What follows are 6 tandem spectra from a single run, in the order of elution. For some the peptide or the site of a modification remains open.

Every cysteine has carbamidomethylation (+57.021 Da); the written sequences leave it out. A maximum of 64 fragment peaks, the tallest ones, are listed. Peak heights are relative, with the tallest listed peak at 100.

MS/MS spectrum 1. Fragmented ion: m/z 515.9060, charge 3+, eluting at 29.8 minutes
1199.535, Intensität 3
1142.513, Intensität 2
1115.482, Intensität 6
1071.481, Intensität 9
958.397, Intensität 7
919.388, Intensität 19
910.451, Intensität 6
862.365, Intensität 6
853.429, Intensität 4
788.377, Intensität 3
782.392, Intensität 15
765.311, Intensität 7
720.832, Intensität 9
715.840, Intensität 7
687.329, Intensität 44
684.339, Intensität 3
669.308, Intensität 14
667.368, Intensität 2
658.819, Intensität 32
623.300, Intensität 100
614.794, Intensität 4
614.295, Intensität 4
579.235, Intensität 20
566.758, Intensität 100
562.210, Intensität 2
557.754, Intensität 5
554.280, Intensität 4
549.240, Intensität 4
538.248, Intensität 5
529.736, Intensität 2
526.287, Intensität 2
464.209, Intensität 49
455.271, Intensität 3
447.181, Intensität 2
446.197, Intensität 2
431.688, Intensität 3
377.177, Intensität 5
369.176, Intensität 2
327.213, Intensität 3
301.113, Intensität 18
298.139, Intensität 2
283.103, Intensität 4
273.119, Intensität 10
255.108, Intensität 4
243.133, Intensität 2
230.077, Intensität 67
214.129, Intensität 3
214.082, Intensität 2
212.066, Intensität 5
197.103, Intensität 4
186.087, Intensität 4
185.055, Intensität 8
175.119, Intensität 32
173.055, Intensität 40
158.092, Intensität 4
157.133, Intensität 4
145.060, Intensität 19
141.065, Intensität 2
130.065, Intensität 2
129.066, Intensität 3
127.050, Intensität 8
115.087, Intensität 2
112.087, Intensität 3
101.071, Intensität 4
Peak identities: y1 at 175.12 | y3 at 377.18 | y4 at 464.21 | y5 at 579.24 | y6 at 765.31 | y7 at 862.37 | y7 2+ at 431.69 | y8 at 919.39 | y9 2+ at 538.25 | y10 2+ at 566.76 | y11 2+ at 623.30 | y12 2+ at 658.82 | y13 2+ at 687.33 | y14 2+ at 715.84 | b2 at 173.06 | b3 at 230.08 | b4 at 301.11 | b8 at 684.34 | y1-NH3 at 158.09 | y2-NH3 at 273.12 | y4-H2O at 446.20 | y4-NH3 at 447.18 | y5-NH3 at 562.21 | y9-NH3 2+ at 529.74 | y10-NH3 at 1115.48 | y10-H2O 2+ at 557.75 | y11-H2O 2+ at 614.30 | b3-H2O at 212.07 | b4-H2O at 283.10 | a2 at 145.06 | internal GA-CO at 101.07 | internal GA at 129.07 | internal GGA at 186.09 | internal GR at 214.13 | internal LGR at 327.21 | R-NH3 immonium at 112.09 | y11-H2O 2+ isotope at 614.79
Peptide: DGGALGRGPWDSSDR
Estimated probability: 99%
Mods: none
Chemical formula: C63H96N22O24
Share of listed intensity explained: 83%
Protein: Natriuretic peptides A (NPPA, P01160)

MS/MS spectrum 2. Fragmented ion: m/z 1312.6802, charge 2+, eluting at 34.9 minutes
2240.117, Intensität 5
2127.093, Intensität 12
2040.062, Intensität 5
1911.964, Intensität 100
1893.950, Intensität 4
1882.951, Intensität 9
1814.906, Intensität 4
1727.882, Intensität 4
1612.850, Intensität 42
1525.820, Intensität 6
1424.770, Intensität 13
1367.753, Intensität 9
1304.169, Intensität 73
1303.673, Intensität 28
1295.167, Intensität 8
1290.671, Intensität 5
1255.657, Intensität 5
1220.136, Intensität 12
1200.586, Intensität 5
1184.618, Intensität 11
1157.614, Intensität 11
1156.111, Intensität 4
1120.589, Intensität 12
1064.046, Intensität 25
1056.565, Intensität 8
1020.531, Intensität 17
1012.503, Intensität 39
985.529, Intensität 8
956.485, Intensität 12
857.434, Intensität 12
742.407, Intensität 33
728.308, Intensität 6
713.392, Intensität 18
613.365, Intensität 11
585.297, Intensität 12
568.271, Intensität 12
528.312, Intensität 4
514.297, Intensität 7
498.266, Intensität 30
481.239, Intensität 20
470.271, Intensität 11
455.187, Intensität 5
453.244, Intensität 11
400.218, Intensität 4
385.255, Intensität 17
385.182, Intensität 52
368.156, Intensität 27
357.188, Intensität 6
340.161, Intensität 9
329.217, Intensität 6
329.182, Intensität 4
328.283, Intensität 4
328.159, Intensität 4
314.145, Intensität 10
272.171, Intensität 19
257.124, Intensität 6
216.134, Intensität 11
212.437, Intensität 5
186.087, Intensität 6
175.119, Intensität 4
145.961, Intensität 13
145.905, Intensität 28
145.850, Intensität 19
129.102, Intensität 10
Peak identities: y1 at 175.12 | y2 at 272.17 | y3 at 385.26 | y4 at 514.30 | y5 at 613.37 | y6 at 742.41 | y7 at 857.43 | y8 at 985.53 | y9 at 1056.57 | y10 at 1157.61 | y12 at 1367.75 | y13 at 1424.77 | y14 at 1525.82 | y15 at 1612.85 | y16 at 1727.88 | y17 at 1814.91 | y18 at 1911.96 | y18 2+ at 956.49 | y19 at 2040.06 | y19 2+ at 1020.53 | y20 at 2127.09 | y20 2+ at 1064.05 | y21 2+ at 1120.59 | y22 2+ at 1156.11 | y23 2+ at 1184.62 | y24 2+ at 1220.14 | y25 2+ at 1255.66 | b2 at 186.09 | b3 at 257.12 | b4 at 314.15 | b5 at 385.18 | b6 at 498.27 | b7 at 585.30 | b8 at 713.39 | b11 at 1012.50 | b13 at 1200.59 | b20 at 1882.95 | b23 at 2240.12 | y18-H2O at 1893.95 | b5-NH3 at 368.16 | b6-NH3 at 481.24 | b7-NH3 at 568.27 | a5 at 357.19 | a6 at 470.27 | precursor-H2O 2+ at 1303.67 | precursor-NH3 2+ at 1304.17 | internal SK at 216.13 | internal GAIS at 329.18 | internal ISK at 329.22 | internal SKPS at 400.22
Peptide: NAAGAISKPSDSTGPITAKDEVELPR
Estimated probability: 99%
Mods: none
Chemical formula: C111H186N32O41
Share of listed intensity explained: 86%
Protein: Titin (TTN, Q8WZ42)

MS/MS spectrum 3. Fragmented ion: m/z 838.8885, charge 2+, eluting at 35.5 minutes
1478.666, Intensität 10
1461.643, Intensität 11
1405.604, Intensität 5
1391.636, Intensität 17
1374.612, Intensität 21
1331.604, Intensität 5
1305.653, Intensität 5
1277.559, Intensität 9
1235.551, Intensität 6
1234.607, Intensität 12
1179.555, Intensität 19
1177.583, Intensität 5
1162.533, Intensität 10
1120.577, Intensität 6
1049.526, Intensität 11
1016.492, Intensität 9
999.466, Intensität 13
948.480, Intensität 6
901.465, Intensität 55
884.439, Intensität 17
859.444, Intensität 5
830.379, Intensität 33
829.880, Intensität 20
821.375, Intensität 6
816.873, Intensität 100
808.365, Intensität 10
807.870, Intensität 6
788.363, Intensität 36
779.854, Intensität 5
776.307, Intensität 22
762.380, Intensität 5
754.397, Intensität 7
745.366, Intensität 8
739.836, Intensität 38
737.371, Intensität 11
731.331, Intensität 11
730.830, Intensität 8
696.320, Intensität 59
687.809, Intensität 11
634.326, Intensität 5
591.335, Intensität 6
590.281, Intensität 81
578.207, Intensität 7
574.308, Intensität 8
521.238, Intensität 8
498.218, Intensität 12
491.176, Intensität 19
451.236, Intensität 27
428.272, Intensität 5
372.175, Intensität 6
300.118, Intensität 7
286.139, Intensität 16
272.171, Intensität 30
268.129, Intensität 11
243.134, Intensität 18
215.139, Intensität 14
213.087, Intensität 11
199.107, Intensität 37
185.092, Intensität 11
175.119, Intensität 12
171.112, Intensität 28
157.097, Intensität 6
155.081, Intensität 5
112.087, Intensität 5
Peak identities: y1 at 175.12 | y2 at 272.17 | y3 at 428.27 | y4 at 591.34 | y5 at 754.40 | y6 at 901.47 | y6 2+ at 451.24 | y7 at 1016.49 | y8 at 1179.56 | y8 2+ at 590.28 | y10 at 1391.64 | y10 2+ at 696.32 | y11 at 1478.67 | y11 2+ at 739.84 | y12 2+ at 788.36 | b2 at 199.11 | b3 at 286.14 | b5 at 498.22 | b7 at 776.31 | b11 at 1405.60 | y4-NH3 at 574.31 | y5-NH3 at 737.37 | y6-NH3 at 884.44 | y7-NH3 at 999.47 | y8-NH3 at 1162.53 | y9-NH3 at 1277.56 | y10-NH3 at 1374.61 | y10-NH3 2+ at 687.81 | y11-NH3 at 1461.64 | y11-H2O 2+ at 730.83 | y11-NH3 2+ at 731.33 | y12-NH3 2+ at 779.85 | b3-H2O at 268.13 | a2 at 171.11 | precursor-H2O 2+ at 829.88 | precursor-NH3 2+ at 830.38 | internal PS-CO at 157.10 | internal PS at 185.09 | internal PD at 213.09 | internal SPD at 300.12 | internal PDYD at 491.18 | R-NH3 immonium at 112.09
Peptide: TPSPDYDFYYRPR
Estimated probability: 99%
Mods: none
Chemical formula: C78H105N19O23
Share of listed intensity explained: 75%
Protein: Titin (TTN, Q8WZ42)
Apparently also in the isolation window: LEEAGGATSVQIEMNK, 2+, precursor 838.91. Ions: b2 at 243.13 | b3 at 372.18 | y4 at 521.24 | y5 at 634.33 | y6 at 762.38 | y8 at 948.48 | y9 at 1049.53 | y11 at 1177.58 | y12 at 1234.61

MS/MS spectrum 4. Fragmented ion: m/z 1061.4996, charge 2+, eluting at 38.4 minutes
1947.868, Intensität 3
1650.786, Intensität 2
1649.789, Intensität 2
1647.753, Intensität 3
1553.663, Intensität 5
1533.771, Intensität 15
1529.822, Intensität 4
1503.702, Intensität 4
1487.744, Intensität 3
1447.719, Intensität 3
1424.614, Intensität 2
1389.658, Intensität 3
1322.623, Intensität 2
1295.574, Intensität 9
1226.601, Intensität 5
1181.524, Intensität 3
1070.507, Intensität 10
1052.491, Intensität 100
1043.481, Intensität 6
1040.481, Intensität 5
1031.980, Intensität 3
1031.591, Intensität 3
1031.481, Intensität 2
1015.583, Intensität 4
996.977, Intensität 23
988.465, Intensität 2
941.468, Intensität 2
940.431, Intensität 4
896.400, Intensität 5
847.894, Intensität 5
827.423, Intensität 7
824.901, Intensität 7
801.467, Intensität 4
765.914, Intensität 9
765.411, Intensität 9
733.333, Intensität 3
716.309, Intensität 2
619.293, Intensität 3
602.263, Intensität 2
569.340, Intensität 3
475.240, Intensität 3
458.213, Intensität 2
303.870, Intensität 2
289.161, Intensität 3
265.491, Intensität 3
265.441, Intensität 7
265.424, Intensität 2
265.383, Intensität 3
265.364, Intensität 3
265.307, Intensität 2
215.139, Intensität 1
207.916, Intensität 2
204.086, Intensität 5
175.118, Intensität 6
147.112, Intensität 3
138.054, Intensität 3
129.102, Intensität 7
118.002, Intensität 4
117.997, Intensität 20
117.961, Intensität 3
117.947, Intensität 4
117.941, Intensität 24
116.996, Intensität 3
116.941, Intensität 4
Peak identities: y1 at 175.12 | y3 at 289.16 | y4 at 475.24 | y6 at 619.29 | y7 at 733.33 | y8 at 896.40 | y10 at 1052.49 | y11 at 1181.52 | y12 at 1295.57 | y13 at 1424.61 | y14 at 1553.66 | y17 2+ at 940.43 | y18 2+ at 996.98 | b5 at 569.34 | b7 at 827.42 | b8 at 941.47 | b9 at 1070.51 | b11 at 1226.60 | b12 at 1389.66 | b13 at 1503.70 | b15 at 1647.75 | b18 at 1947.87 | y4-NH3 at 458.21 | y6-NH3 at 602.26 | y7-NH3 at 716.31 | y18-NH3 2+ at 988.47 | a2 at 215.14
Peptide: ELGLREENEGVYNGSWGGR
Estimated probability: 99%
Mods: none
Chemical formula: C90H136N28O32
Share of listed intensity explained: 54%
Protein: Alpha-aminoadipic semialdehyde dehydrogenase (ALDH7A1, P49419)

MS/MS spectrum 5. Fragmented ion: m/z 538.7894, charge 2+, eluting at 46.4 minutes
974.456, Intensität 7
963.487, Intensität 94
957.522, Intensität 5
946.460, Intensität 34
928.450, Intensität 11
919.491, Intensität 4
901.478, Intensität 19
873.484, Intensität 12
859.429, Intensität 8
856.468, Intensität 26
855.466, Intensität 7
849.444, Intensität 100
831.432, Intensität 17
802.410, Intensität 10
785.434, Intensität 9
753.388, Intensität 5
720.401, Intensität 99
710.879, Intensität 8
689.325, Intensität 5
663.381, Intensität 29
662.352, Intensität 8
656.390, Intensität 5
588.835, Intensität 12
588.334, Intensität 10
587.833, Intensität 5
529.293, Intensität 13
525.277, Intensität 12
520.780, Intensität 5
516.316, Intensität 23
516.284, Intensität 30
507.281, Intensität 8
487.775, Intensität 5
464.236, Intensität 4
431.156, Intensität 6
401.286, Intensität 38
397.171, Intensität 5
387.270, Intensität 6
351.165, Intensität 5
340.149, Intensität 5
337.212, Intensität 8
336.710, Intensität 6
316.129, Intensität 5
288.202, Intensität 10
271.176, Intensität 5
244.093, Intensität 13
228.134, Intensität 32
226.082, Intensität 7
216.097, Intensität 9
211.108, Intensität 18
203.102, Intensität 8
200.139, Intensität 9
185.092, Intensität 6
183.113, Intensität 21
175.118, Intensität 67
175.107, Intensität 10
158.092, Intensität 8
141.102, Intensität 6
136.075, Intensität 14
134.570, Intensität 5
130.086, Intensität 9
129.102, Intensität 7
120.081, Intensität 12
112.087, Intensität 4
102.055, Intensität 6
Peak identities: y1 at 175.12 | y2 at 288.20 | y3 at 401.29 | y4 at 516.32 | y5 at 663.38 | y6 at 720.40 | y7 at 849.44 | y8 at 963.49 | b2 at 228.13 | y1-NH3 at 158.09 | y2-NH3 at 271.18 | y7-H2O at 831.43 | y8-NH3 at 946.46 | b2-NH3 at 211.11 | b3-NH3 at 340.15 | b4-NH3 at 397.17 | a2 at 200.14 | internal NE-CO at 216.10 | internal NE-H2O at 226.08 | internal NE at 244.09 | E immonium at 102.06 | R-NH3 immonium at 112.09 | F immonium at 120.08
Peptide: INEGFDLLR
Estimated probability: 99%
Mods: none
Chemical formula: C48H77N13O15
Share of listed intensity explained: 63%
Protein: Alcohol dehydrogenase 1C (ADH1C, P00326)

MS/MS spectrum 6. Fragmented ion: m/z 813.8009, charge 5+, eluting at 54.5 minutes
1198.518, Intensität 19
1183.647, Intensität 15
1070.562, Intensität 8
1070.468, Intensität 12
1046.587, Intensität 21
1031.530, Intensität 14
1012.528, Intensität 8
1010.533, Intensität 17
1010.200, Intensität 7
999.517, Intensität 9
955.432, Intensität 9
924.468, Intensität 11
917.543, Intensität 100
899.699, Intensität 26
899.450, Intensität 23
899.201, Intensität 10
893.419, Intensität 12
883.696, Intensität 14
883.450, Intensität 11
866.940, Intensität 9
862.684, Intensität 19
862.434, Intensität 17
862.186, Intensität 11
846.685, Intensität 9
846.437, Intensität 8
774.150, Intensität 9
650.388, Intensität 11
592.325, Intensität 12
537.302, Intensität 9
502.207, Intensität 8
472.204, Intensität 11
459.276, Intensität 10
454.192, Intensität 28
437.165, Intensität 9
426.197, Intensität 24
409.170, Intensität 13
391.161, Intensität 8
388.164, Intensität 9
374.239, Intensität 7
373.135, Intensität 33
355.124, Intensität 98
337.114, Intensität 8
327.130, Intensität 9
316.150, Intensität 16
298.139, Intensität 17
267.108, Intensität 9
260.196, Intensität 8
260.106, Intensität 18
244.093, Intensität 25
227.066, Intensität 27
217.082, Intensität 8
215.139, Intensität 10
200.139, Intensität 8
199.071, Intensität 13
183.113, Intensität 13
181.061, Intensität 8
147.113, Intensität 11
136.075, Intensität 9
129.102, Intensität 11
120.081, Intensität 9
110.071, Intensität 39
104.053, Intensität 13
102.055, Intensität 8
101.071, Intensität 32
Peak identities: y1 at 147.11 | y2 at 260.20 | y3 at 374.24 | y4 at 537.30 | y5 at 650.39 | y8 at 917.54 | y8 2+ at 459.28 | y9 at 1046.59 | y10 at 1183.65 | y10 2+ at 592.33 | y26 3+ at 1031.53 | b3 at 373.14 | b4 at 472.20 | y1-H2O at 129.10 | b2-H2O at 227.07 | b3-H2O at 355.12 | b4-H2O at 454.19 | a1 at 102.06 | a2 at 217.08 | internal LT at 215.14 | internal DQ at 244.09 | internal MQ at 260.11 | internal HE at 267.11 | internal EPA at 298.14 | internal MQQ at 388.16 | internal MQQN at 502.21 | Q immonium at 101.07 | M immonium at 104.05 | H immonium at 110.07 | F immonium at 120.08 | Y immonium at 136.08
Peptide: EDQVMQQNPPKFDKIEDM(ox)AM(ox)LTFLHEPAVLYNLK
Estimated probability: 45%
Could also be: EDQVM(ox)QQNPPKFDKIEDMAM(ox)LTFLHEPAVLYNLK 20%; EDQVM(ox)QQNPPKFDKIEDM(ox)AMLTFLHEPAVLYNLK 20%
Too few site-determining ions to place the modification firmly.
Protein: Myosin-7 (MYH7, P12883)

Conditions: The biological material was derived from Homo sapiens. Sample conditions: material: right atrium biopsy; clinical group: mitral valve regurgitation; fraction: 3. Digestion: trypsin. MS/MS on Q Exactive, fragmentation by HCD.